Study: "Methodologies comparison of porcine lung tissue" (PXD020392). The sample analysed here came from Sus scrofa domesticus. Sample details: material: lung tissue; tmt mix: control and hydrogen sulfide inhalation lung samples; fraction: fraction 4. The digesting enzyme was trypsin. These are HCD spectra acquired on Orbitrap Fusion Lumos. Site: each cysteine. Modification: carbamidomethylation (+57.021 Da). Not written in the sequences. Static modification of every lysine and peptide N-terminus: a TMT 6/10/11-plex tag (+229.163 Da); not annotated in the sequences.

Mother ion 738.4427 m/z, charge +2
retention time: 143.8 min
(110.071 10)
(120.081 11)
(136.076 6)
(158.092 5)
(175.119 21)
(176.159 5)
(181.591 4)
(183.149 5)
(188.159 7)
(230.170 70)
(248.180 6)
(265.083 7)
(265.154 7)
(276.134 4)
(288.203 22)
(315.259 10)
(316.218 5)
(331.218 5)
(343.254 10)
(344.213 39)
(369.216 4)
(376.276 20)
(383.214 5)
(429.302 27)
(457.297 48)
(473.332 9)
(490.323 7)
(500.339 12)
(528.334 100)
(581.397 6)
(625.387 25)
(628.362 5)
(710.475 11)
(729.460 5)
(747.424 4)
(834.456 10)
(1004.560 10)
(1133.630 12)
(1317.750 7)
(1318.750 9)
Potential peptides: {"IFQESIGLAIR": "99%"}
PTMs: only the fixed ones; Chemical formula: C65[13C]4H115N16[15N]O18; Monoisotopic mass: 1474.8711 Da; Mass error: -0.1 ppm; Share of listed intensity explained: 33%; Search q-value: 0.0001; Order not shown by the fragments: Q3-E4, I6-G7, L8-A9
Fragment annotation:
120.081 Imm-F
158.092 y1-NH3
175.119 y1
230.170 cleaved tag
288.203 y2
315.259 a1
343.254 b1
490.323 b2
729.460 y7
747.424 b4
834.456 b5
1004.560 b7
1133.630 y10